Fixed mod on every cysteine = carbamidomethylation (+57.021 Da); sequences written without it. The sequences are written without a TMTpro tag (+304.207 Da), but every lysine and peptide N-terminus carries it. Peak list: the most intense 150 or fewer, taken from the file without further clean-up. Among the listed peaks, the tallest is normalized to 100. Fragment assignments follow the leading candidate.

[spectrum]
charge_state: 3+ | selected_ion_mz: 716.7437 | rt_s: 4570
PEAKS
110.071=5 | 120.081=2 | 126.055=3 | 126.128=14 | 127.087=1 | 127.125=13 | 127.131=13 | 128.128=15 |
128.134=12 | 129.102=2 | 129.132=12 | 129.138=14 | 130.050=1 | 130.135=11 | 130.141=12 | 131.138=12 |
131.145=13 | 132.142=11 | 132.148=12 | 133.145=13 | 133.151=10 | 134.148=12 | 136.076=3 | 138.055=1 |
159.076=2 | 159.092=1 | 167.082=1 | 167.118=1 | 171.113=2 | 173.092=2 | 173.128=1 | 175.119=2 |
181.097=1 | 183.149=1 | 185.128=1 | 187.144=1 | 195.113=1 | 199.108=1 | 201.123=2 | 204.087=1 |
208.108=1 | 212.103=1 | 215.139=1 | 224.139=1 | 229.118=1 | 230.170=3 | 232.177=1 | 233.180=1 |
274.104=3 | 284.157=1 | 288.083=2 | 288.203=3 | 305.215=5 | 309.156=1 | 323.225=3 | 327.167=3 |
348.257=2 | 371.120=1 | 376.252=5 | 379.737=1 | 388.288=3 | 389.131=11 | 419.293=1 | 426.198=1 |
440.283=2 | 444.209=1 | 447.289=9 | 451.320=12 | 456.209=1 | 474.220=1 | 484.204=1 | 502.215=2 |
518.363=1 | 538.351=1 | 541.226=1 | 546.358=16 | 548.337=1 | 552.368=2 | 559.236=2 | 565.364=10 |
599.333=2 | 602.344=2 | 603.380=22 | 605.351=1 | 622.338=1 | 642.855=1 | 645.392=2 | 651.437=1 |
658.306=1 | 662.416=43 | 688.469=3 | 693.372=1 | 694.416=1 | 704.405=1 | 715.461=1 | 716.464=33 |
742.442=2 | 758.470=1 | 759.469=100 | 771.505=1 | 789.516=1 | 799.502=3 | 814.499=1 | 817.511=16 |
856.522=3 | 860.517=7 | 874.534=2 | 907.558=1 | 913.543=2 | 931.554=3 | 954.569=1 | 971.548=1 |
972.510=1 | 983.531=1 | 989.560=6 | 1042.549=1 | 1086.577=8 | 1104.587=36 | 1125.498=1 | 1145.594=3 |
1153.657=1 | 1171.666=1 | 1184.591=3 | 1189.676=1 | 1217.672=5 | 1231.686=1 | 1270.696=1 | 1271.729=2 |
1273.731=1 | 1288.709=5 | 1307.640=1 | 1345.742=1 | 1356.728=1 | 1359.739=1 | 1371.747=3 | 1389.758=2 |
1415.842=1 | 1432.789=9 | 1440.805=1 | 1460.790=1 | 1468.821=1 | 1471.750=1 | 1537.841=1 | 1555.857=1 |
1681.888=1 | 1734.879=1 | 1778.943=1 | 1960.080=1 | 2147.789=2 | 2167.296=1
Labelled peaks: 451.320 is y1 +K; 565.364 is y2 +N; 662.416 is y3 +P; 759.469 is y4 +P; 860.517 is y5 +T; 931.554 is y6 +A; 376.252 is b1 +A; 447.289 is b2 +A; 546.358 is b3 +V; 603.380 is b4 +G; 817.511 is b6 +LT; 874.534 is b7 +G; 989.560 is b8 +N[Deamidated]; 1104.587 is b9 +D; 1217.672 is b10 +I; 1288.709 is b11 +A; 1389.758 is b12 +T; 548.337 is y2-NH3; 645.392 is y3-NH3; 742.442 is y4-NH3; 913.543 is y6-H2O; 799.502 is b6-H2O; 856.522 is b7-H2O; 971.548 is b8-H2O; 1086.577 is b9-H2O; 1270.696 is b11-H2O; 1371.747 is b12-H2O; 348.257 is a1; 419.293 is a2; 518.363 is a3; 789.516 is a6; 1189.676 is a10; 159.076 is int TG; 167.118 is int PP-CO; 171.113 is int AV; 173.092 is int AT; 181.097 is int TP-H2O; 185.128 is int IA; 187.144 is int LT-CO; 195.113 is int PP; 199.108 is int TP; 201.123 is int DI-CO; 212.103 is int PN; 215.139 is int LT; 229.118 is int DI; 274.104 is int TGN[Deamidated]; 288.083 is int GN[Deamidated]D; 309.156 is int PPN; 389.131 is int TGN[Deamidated]D; 305.215 is tag ion; 126.128 is reporter; 127.125 is reporter; 127.131 is reporter; 128.128 is reporter; 128.134 is reporter; 129.132 is reporter; 129.138 is reporter; 130.135 is reporter; 130.141 is reporter; 131.138 is reporter; 131.145 is reporter; 132.142 is reporter; 132.148 is reporter; 133.145 is reporter; 133.151 is reporter; 134.148 is reporter
Peptide candidates:
1. AAVGLTGN[Deamidated]DIATPPNK (confidence 99%)
Molecular formula: C82[13C]14H160N20[15N]4O30
Explained intensity: 79%
Cleavages seen: 14 of 15
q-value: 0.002
Protein match: Microtubule-associated protein 4 (Map4, Q5M7W5)
Position in protein: 648-663
Protein's organism: Rattus norvegicus
Residues whose order the peaks leave open: L5-T6

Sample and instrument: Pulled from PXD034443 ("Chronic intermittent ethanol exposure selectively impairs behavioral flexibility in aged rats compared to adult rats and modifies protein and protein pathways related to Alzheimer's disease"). Sampled organism(s): Rattus norvegicus. Sample details: material: hippocampus; time: young adult (8 weeks old at start); tmt mix: ethanol gavage and water gavage rats; fraction: 2. Digestion enzyme: trypsin. Spectra from Q Exactive HF.